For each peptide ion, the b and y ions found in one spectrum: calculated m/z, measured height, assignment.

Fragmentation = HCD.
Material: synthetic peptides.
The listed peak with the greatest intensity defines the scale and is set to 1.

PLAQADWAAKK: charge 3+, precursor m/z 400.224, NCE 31
147.1128=0.33 y1
209.1446=0.08 y4 2+
211.1441=0.40 b2
275.2078=0.35 y2
282.1812=0.33 b3
302.1843=0.14 y5 2+
346.2449=0.54 y3
359.6978=0.05 y6 2+
395.2163=0.04 y7 2+
410.2398=0.56 b4
417.2820=1.00 y4
459.2456=0.05 y8 2+
481.2769=0.20 b5
494.7642=0.15 y9 2+
551.3062=0.07 y10 2+
596.3038=0.51 b6
603.3613=0.44 y5
718.3882=0.18 y6
782.3832=0.02 b7
789.4254=0.29 y7
917.4839=0.05 y8
988.5211=0.04 y9

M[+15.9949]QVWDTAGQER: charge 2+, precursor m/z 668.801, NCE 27
175.1190=0.04 y1
276.1013=0.56 b2
304.1616=0.04 y2
375.1697=0.65 b3
432.2201=0.02 y3
481.7200=0.01 y8 2+
489.2416=0.15 y4
560.2787=0.11 y5
561.2490=0.06 b4
661.3264=0.24 y6
676.2759=0.04 b5
776.3533=0.39 y7
962.4326=1.00 y8
1061.5011=0.45 y9
1189.5596=0.02 y10

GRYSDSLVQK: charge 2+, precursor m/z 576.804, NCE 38
147.1128=0.27 y1
214.1299=0.07 b2
275.1714=0.15 y2
333.6457=0.05 b6 2+
374.2398=0.07 y3
377.1932=0.02 b3
390.1878=0.02 b7 2+
464.2252=0.03 b4
574.3559=0.03 y5
579.2521=0.61 b5
666.2842=0.74 b6
776.4149=0.01 y7
779.3682=1.00 b7
878.4366=0.38 b8
1006.4952=0.09 b9

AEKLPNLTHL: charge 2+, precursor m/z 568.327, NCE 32
132.1019=0.04 y1
201.0870=0.07 b2
269.1608=0.28 y2
270.1630=0.03 b5 2+
329.1819=0.09 b3
347.6978=0.04 y6 2+
370.2085=0.11 y3
442.2660=0.40 b4
468.2873=0.11 y8 2+
483.2926=0.04 y4
502.7798=0.02 b9 2+
532.8086=0.02 y9 2+
539.3188=0.03 b5
597.3355=0.04 y5
653.3617=0.01 b6
694.3882=1.00 y6
766.4457=0.01 b7
807.4723=0.24 y7
867.4935=0.04 b8
935.5673=0.09 y8

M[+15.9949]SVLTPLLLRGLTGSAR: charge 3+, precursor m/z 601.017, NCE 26
235.0747=0.21 b2
334.1431=0.27 b3
447.2272=0.04 b4
522.3196=0.01 y10 2+
548.2748=0.02 b5
578.8617=0.01 y11 2+
627.3881=0.55 y12 2+
655.8969=0.02 b12 2+
677.9119=0.53 y13 2+
734.4539=1.00 y14 2+
783.9882=0.33 y15 2+
827.5042=0.14 y16 2+